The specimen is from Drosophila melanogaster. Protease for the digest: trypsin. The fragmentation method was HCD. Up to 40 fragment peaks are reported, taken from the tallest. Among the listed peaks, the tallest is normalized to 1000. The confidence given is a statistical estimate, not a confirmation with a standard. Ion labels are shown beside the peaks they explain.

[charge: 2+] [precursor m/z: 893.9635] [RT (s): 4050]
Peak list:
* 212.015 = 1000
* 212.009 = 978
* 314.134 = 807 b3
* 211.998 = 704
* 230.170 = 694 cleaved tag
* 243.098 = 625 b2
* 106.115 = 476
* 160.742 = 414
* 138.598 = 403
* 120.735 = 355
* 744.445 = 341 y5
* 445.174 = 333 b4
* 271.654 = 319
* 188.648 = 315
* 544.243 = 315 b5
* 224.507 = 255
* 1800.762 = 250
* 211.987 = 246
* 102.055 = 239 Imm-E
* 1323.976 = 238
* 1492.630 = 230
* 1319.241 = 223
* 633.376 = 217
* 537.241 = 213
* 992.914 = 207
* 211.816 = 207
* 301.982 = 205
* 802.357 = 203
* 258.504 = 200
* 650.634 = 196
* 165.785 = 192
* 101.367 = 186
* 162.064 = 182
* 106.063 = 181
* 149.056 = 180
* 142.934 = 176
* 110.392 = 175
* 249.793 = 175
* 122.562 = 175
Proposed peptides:
* [Acetyl]-AEAMVVEDRPAEAK[TMT6plex] (0.90)
Elemental formula: C73[13C]4H128N19[15N]O26S
Calculated mass: 1785.9134 Da
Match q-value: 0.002
From protein: E3 ubiquitin-protein ligase Iruka (Iru, Q9VHI7)
Position in protein: 2-15
Species: Drosophila melanogaster
Residues the ladder does not order: A1-E2, V6-R9, P10-K14